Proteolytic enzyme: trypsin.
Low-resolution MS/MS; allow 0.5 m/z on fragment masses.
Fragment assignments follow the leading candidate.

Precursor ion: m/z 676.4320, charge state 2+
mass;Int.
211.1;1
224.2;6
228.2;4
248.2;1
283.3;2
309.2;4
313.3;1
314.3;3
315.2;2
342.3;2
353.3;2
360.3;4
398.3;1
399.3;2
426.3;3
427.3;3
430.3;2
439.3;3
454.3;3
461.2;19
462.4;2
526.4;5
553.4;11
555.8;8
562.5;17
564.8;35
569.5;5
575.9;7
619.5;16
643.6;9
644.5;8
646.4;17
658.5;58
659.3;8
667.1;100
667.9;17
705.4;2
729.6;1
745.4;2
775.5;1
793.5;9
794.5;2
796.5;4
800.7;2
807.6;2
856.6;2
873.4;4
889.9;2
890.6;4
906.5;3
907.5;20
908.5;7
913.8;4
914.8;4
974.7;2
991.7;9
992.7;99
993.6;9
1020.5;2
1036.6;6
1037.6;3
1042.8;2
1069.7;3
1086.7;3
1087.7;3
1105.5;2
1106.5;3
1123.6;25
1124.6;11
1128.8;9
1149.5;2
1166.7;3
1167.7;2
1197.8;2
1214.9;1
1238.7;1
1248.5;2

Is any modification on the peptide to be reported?
Yes - a heavy SILAC label on K2, a heavy SILAC label on K3 and a heavy SILAC label on K13.

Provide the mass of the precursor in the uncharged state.
1350.849 Da, i.e. (m/z − 1.00728) × 2.

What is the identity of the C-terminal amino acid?
Lysine, i.e. K.

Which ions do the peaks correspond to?
- y3, 283.3
- y8, 796.5
- y10, 992.7
- y11, 1128.8
- y11++, 564.8
- b2, 224.2
- b3, 360.3
- b7, 800.7
- b8, 913.8
- b10, 1069.7
- b12, 1197.8
- y10-H2O, 974.7
- b3-H2O, 342.3
- prec-H2O++, 667.1
- y10 iso1, 993.6

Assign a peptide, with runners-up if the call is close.
SK(+8)K(+8)PVMLIGVGAK(+8) - firm, 98%

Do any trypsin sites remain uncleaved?
There are none.

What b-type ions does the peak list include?
b2, b3, b7, b8, b10 and b12.